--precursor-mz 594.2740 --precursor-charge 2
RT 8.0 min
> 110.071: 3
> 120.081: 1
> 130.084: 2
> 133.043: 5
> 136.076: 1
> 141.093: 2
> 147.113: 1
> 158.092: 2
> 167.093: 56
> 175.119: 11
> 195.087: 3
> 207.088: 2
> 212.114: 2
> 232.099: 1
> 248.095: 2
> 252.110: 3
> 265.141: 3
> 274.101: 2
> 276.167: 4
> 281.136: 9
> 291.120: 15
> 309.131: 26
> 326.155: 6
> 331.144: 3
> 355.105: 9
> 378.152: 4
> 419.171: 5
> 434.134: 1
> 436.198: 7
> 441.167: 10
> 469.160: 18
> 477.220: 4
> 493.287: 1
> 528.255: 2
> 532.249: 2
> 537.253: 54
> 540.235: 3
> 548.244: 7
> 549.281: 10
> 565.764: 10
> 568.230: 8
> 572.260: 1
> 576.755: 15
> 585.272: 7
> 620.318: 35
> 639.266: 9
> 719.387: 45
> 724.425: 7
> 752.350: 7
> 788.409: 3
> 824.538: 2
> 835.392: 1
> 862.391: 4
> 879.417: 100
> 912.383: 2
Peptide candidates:
1) GGH(+57.02)C(+57.02)VALC(+57.02)TR: 75%
2) another sequence or form: 25%
Precursor neutral mass: 1186.533 Da
Annotated peaks: 175.119 (y1); 276.167 (y2); 436.198 (y3); 549.281 (y4); 620.318 (y5); 719.387 (y6); 879.417 (y7); 537.253 (y8^2); 565.764 (y9^2); 309.131 (b3); 469.160 (b4); 568.230 (b5); 639.266 (b6); 752.350 (b7); 912.383 (b8); 158.092 (y1-17); 419.171 (y3-17); 532.249 (y4-17); 862.391 (y7-17); 291.120 (b3-18); 281.136 (a3); 441.167 (a4); 540.235 (a5); 585.272 (prec-18^2); 252.110 (internal GH(+57.02)); 331.144 (internal C(+57.02)VA); 110.071 (imm H); 133.043 (imm C(cam))

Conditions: Sample organism: Homo sapiens. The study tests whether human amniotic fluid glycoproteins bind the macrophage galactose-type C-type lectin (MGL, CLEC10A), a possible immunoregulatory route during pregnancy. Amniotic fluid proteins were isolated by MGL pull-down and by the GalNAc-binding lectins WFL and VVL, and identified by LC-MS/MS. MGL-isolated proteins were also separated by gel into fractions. The sample: material: amniotic fluid. Enzyme used for proteolysis: trypsin. The data come from Orbitrap Exploris 480.